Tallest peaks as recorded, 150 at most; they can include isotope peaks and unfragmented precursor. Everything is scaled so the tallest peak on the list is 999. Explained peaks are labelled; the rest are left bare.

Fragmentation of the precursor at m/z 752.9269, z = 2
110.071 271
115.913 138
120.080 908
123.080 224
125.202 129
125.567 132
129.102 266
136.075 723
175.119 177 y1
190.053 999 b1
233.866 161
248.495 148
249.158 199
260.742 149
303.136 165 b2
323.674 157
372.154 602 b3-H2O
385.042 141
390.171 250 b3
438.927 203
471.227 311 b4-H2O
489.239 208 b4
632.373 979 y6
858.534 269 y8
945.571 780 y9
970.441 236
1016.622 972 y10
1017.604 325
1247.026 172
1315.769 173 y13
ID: [+42.0106]-M[+15.9949]LSVASLLGSLLSR, probability 99%
Elemental formula: C65H117N17O21S
Calculated mass: 1503.8331 Da
Error: +4.1 ppm
Share of listed intensity explained: 56%
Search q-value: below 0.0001
Protein match: ATP-dependent (S)-NAD(P)H-hydrate dehydratase (MEDL_22262, A0A8S3RT37)
Residues: 1-14
Protein's organism: Mytilus edulis
Neutral mass: 1503.839 Da
Order not fixed by the main ion series: G9-S13

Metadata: Sample: Mytilus edulis. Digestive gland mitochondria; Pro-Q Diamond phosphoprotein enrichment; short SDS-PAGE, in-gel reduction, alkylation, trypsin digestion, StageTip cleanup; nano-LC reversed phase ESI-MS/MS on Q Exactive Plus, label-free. Experimental condition: material: digestive gland mitochondria; extract: phosphoprotein enrichment; treatment: hypoxia-reoxygenation (10 min anoxia, 15 min reoxygenation). Protein digestion was performed with trypsin.